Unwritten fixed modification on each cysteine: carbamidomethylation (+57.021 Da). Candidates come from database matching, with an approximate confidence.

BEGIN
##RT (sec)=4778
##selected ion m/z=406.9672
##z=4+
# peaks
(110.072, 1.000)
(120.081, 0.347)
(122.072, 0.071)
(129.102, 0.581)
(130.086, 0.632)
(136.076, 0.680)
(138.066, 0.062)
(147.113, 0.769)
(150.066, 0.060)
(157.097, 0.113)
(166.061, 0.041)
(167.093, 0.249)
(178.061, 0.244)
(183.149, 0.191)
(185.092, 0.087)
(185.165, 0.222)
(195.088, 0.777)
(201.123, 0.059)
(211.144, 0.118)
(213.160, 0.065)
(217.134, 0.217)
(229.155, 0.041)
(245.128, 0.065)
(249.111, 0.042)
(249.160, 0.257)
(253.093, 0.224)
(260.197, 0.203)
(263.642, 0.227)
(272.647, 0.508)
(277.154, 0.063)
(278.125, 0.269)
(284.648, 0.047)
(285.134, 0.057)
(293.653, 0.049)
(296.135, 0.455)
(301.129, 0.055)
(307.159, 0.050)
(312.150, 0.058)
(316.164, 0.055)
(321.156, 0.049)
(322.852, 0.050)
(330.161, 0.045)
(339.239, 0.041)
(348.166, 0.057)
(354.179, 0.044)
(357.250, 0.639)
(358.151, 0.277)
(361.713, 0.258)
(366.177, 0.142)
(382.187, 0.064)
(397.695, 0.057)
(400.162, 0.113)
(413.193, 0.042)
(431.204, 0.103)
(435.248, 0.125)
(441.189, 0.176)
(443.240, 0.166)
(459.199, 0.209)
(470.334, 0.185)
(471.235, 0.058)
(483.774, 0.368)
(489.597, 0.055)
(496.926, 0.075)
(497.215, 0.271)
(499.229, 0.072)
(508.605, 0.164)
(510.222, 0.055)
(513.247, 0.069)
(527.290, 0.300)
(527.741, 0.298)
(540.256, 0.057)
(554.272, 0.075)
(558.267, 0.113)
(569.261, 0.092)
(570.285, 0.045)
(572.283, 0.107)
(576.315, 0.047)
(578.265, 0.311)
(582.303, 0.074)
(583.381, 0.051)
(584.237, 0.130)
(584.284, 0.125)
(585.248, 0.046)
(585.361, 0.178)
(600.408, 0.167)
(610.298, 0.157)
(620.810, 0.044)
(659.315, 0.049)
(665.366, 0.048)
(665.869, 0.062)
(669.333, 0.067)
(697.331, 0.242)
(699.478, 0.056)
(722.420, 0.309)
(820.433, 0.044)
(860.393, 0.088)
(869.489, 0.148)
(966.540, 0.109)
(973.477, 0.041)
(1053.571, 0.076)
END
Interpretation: TGHYISPFHDIPLK
How sure: 99%
Mods: none
Monoisotopic mass: 1623.8409 Da
Bond coverage: 13 of 13
Protein: Inorganic pyrophosphatase 2, mitochondrial (PPA2, Q9H2U2)
Measured neutral mass: 1623.840 Da
Fragment assignments:
m/z 110.07: imm. H
m/z 120.08: imm. F
m/z 129.10: y1-H2O
m/z 130.09: y1-NH3
m/z 136.08: imm. Y
m/z 147.11: y1
m/z 157.10: SP-CO internal
m/z 167.09: GH-CO internal
m/z 183.15: IP-CO internal
m/z 185.09: SP internal
m/z 195.09: GH internal
m/z 201.12: IS internal
m/z 211.14: IP internal
m/z 217.13: PF-CO internal
m/z 245.13: PF internal
m/z 249.16: YI-CO internal
m/z 253.09: HD internal
m/z 260.20: y2
m/z 277.15: YI internal
m/z 278.13: b3-H2O
m/z 285.13: FH internal
m/z 296.14: b3
m/z 301.13: HY internal
m/z 321.16: b6-H2O^2
m/z 322.85: y8^3
m/z 330.16: b6^2
m/z 339.24: y3-H2O
m/z 357.25: y3
m/z 358.15: GHY internal
m/z 361.71: y6^2
m/z 366.18: HDI internal
m/z 382.19: PFH internal
m/z 400.16: FHD internal
m/z 431.20: a4
m/z 435.25: y7^2
m/z 441.19: b4-H2O
m/z 459.20: b4
m/z 470.33: y4
m/z 471.24: GHYI internal
m/z 483.77: y8^2
m/z 489.60: y12^3
m/z 497.22: PFHD internal
m/z 508.61: y13^3
m/z 513.25: FHDI internal
m/z 527.29: y9^2
m/z 554.27: b5-H2O
m/z 569.26: b10-H2O^2
m/z 572.28: b5
m/z 578.27: b10^2
m/z 585.36: y5
m/z 610.30: PFHDI internal
m/z 659.32: b6
m/z 665.37: y11^2
m/z 665.87: y11^2 iso1
m/z 722.42: y6
m/z 869.49: y7
m/z 966.54: y8
m/z 1053.57: y9

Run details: Sample species: Homo sapiens. The sample: material: saliva; clinical group: healthy; fraction: 1. For these spectra the fragmentation method was HCD.